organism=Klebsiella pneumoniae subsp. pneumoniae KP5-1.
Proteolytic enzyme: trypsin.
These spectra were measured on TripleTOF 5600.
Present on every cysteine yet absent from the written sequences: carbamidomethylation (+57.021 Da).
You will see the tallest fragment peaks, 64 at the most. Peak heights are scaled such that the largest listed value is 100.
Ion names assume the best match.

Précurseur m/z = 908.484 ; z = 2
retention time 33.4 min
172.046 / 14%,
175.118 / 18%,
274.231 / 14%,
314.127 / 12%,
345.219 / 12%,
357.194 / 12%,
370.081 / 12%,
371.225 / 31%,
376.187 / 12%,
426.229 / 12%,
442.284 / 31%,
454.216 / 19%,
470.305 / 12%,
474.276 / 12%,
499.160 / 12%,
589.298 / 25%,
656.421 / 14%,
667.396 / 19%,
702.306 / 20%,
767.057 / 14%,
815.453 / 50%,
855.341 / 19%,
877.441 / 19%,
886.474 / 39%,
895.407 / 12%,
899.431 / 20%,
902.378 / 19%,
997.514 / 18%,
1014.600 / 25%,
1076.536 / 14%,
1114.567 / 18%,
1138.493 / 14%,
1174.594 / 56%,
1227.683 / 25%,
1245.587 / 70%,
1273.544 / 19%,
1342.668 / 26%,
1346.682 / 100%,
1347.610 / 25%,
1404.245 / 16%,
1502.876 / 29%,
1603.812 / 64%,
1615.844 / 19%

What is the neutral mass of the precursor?
1814.953 Da, where the mass equals 2 times (m/z − 1.00728).

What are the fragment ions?
y1 175.12 | y3 345.22 | b4 371.23 | b5 470.31 | y4 474.28 | y5 589.30 | y7 815.45 | y8 886.47 | y9-NH3 997.51 | b11 1114.57 | y10 1174.59 | b12 1227.68 | y11 1245.59 | b13 1342.67 | y12 1346.68 | y15 1603.81

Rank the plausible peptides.
IVTGVTACQALLDEAVR (probable, 90%)

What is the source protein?
GTP cyclohydrolase 1 type 2 homolog (ybgI, A0A086IK59), residues 38 to 54 (not unique: other genes encoding it, 3).